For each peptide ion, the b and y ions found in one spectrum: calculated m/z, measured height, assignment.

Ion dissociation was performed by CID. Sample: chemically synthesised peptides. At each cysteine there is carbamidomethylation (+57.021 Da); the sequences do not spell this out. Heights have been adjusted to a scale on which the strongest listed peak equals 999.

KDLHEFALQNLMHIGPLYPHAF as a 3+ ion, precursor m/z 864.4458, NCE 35
244.129	3	b2
312.161	6	b5²⁺
357.213	15	b3
374.182	45	y3
374.195	45	y6²⁺
385.695	7	b6²⁺
421.214	6	b7²⁺
451.232	11	y8²⁺
471.235	197	y4
494.272	43	b4
541.785	11	b9²⁺
576.303	49	y10²⁺
598.807	26	b10²⁺
623.315	63	b5
634.298	39	y5
641.824	48	y11²⁺
655.349	31	b11²⁺
698.366	90	y12²⁺
720.869	42	b12²⁺
747.382	34	y6
770.383	64	b6
789.398	303	b13²⁺
819.417	71	y14²⁺
841.420	96	b7
844.435	147	y7
845.940	308	b14²⁺
874.451	84	b15²⁺
875.958	33	y15²⁺
901.457	290	y8
911.477	43	y16²⁺
922.977	29	b16²⁺
954.504	62	b8
979.519	199	b17²⁺
985.011	83	y17²⁺
1014.541	121	y9
1049.533	117	y18²⁺
1061.051	999	b18²⁺
1082.563	84	b9
1109.578	128	b19²⁺
1118.062	139	y19²⁺
1151.600	70	y10
1174.604	92	y20²⁺
1178.107	36	b20²⁺
1196.606	36	b10
1213.625	115	b21²⁺
1232.118	64	y21²⁺
1282.640	35	y11
1309.690	26	b11
1395.724	4	y12
1440.730	59	b12
1509.767	7	y13
1637.826	3	y14
1690.873	5	b14
1747.895	2	b15
1750.910	1	y15
1821.947	1	y16

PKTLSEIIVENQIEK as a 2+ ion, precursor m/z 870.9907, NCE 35
276.155	31	y2
327.203	50	b3
385.226	17	b7²⁺
389.239	58	y3
430.230	14	y7²⁺
440.287	94	b4
441.768	15	b8²⁺
486.772	15	y8²⁺
491.303	8	b9²⁺
517.298	52	y4
527.319	76	b5
543.314	26	y9²⁺
555.824	36	b10²⁺
631.341	398	y5
651.351	27	y11²⁺
656.361	237	b6
676.875	21	b12²⁺
707.893	37	y12²⁺
733.417	71	b13²⁺
758.417	50	y13²⁺
760.384	673	y6
769.445	754	b7
797.938	144	b14²⁺
822.464	188	y14²⁺
859.452	999	y7
882.529	450	b8
972.536	846	y8
981.598	645	b9
1085.620	492	y9
1110.641	385	b10
1214.663	283	y10
1224.683	79	b11
1301.695	415	y11
1352.742	108	b12
1414.779	221	y12
1465.826	151	b13
1515.826	430	y13
1594.869	40	b14
1643.921	3	y14

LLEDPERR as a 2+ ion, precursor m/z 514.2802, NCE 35
175.119	134	y1
227.175	157	b2
279.161	999	y4²⁺
331.220	348	y2
336.675	129	y5²⁺
356.218	25	b3
401.196	94	y6²⁺
457.738	42	y7²⁺
460.263	16	y3
471.245	315	b4
557.315	461	y4
568.298	8	b5
672.342	18	y5
697.340	287	b6
801.385	30	y6
853.441	78	b7
914.469	1	y7

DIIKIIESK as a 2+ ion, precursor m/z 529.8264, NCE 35
229.118	307	b2
234.145	776	y2
292.194	7	b5²⁺
295.181	9	y5²⁺
342.202	115	b3
359.229	51	y6²⁺
363.187	103	y3
413.258	11	b7²⁺
415.771	614	y7²⁺
456.774	13	b8²⁺
470.297	62	b4
472.313	253	y8²⁺
476.271	268	y4
583.381	187	b5
589.356	648	y5
696.465	152	b6
717.451	769	y6
825.508	999	b7
830.535	598	y7
912.540	64	b8
943.619	3	y8